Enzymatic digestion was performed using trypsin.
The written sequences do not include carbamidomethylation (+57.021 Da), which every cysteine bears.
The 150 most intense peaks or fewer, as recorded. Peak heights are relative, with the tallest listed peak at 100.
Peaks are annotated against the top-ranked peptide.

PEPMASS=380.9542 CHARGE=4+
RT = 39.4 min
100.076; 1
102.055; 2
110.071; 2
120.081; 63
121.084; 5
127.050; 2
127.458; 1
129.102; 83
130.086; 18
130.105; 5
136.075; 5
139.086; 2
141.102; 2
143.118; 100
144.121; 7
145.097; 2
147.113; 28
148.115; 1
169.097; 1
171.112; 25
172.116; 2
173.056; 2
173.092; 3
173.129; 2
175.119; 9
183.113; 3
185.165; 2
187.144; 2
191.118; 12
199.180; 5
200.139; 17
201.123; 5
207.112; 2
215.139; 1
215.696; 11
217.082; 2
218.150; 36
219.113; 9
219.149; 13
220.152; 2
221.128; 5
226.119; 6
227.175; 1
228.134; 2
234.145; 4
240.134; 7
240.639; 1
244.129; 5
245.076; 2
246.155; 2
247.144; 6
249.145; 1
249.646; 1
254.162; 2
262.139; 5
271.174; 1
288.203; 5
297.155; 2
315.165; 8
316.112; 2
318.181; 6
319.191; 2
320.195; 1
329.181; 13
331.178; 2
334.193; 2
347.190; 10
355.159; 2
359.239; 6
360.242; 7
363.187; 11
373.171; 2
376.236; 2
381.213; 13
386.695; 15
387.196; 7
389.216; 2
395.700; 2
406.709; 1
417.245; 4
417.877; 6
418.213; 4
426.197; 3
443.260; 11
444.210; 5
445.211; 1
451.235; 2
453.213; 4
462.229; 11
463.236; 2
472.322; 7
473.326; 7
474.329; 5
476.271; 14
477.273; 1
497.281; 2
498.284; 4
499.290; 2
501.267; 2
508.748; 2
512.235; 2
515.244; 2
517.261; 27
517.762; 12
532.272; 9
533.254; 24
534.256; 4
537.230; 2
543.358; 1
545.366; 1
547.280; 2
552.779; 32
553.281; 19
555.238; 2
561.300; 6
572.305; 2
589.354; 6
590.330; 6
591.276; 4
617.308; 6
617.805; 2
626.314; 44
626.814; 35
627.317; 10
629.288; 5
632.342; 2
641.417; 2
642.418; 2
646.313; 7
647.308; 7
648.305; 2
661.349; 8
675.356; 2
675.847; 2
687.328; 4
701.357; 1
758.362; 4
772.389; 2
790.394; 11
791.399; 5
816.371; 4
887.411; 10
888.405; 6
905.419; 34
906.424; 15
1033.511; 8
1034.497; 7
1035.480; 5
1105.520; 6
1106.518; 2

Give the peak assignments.
y1 +K = 147.113, y2 +A = 218.150, y3 +E = 347.190, y5 +AD = 533.254, y6 +K = 661.349, y6++ = 331.178, y7 +E = 790.394, y7++ = 395.700, y8 +D = 905.419, y8++ = 453.213, y9 +K = 1033.511, y9++ = 517.261, y10++ +A = 552.779, y11++ +F = 626.314, y11+++ = 417.877, y12++ +V = 675.847, b2 +VA = 171.112, b4 +VF = 417.245, y1-H2O = 129.102, y1-NH3 = 130.086, y2-H2O = 200.139, y2-NH3 = 201.123, y3-H2O = 329.181, y4-H2O = 444.210, y5-H2O = 515.244, y7-H2O = 772.389, y7-H2O++ = 386.695, y8-H2O = 887.411, y9-NH3++ = 508.748, y11-H2O++ = 617.308, a2 = 143.118, int FA-CO = 191.118, int DE-CO = 217.082, int FA = 219.113, int VF-CO = 219.149, int KD = 244.129, int DE = 245.076, int VF = 247.144, int AKD = 315.165, int ADE = 316.112, int AVF = 318.181, int KDE-H2O = 355.159, int KDE = 373.171, int AVFA = 389.216, int KDEK = 501.267, immonium E = 102.055, immonium F = 120.081, immonium F M+1 = 121.084, y1-H2O M+1 = 130.105, a2 M+1 = 144.121, y1 M+1 = 148.115, b2 M+1 = 172.116, int VF-CO M+1 = 220.152, y7-H2O++ M+1 = 387.196, y11+++ M+1 = 418.213, y4-H2O M+1 = 445.211, y9++ M+1 = 517.762, y5 M+1 = 534.256, y10++ M+1 = 553.281, y11-H2O++ M+1 = 617.805, y11++ M+1 = 626.814, y11++ M+2 = 627.317, y7 M+1 = 791.399, y8 M+1 = 906.424

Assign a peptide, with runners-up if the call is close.
- VAVFAKDEKADEAK - 99%
Further peaks fit a co-eluting peptide: RPKDPALIAR [z=3] - y1 = 175.119, y2 = 246.155, b2 = 254.162, y3 = 359.239, y4 = 472.322, b4 = 497.281, y5 = 543.358